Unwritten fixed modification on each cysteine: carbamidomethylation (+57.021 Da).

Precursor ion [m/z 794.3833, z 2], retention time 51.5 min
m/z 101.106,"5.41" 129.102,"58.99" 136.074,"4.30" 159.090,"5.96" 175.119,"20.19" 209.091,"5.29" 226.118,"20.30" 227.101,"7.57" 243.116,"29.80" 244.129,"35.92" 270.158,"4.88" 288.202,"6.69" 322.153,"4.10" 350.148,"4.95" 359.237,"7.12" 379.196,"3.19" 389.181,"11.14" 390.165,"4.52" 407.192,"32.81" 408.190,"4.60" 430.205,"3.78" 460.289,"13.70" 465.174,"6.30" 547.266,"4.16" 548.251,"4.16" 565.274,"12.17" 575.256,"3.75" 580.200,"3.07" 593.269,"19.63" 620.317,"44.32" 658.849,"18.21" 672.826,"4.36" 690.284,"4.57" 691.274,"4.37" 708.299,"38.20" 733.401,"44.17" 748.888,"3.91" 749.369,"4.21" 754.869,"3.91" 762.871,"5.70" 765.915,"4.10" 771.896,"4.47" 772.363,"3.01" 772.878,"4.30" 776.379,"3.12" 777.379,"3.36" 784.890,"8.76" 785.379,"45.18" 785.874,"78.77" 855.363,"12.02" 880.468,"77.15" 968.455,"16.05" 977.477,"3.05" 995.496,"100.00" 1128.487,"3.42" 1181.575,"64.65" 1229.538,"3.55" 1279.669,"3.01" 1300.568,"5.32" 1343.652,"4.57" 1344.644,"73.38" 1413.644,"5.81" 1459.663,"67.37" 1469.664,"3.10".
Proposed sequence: KDYWDFLCTALR
Match confidence: 99%
Modifications: only the fixed ones
Calculated mass: 1586.7551 Da
Precursor error: -2.0 ppm
Cleavages seen: 11 of 11
Precursor neutral mass: 1586.752 Da
Fragment ions: 101.106 a1 | 136.074 Imm-Y | 159.090 Imm-W | 175.119 y1 | 226.118 b2-H2O | 227.101 b2-NH3 | 244.129 b2 | 288.202 y2 | 322.153 internal YW-CO | 350.148 internal YW | 359.237 y3 | 379.196 a3 | 389.181 b3-H2O | 390.165 b3-NH3 | 407.192 b3 | 460.289 y4 | 465.174 internal DYW | 565.274 a4 | 575.256 b4-H2O | 580.200 internal DYWD | 593.269 b4 | 620.317 y5 | 672.826 y10^2 | 690.284 b5-H2O | 691.274 b5-NH3 | 708.299 b5 | 733.401 y6 | 785.379 parent-H2O^2 | 785.874 parent-NH3^2 | 855.363 b6 | 880.468 y7 | 968.455 b7 | 977.477 y8-H2O | 995.496 y8 | 1128.487 b8 | 1181.575 y9 | 1229.538 b9 | 1300.568 b10 | 1344.644 y10 | 1413.644 b11 | 1459.663 y11

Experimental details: Sample conditions: run type: standard. The method of fragmentation was HCD. The peptides are synthetic standards.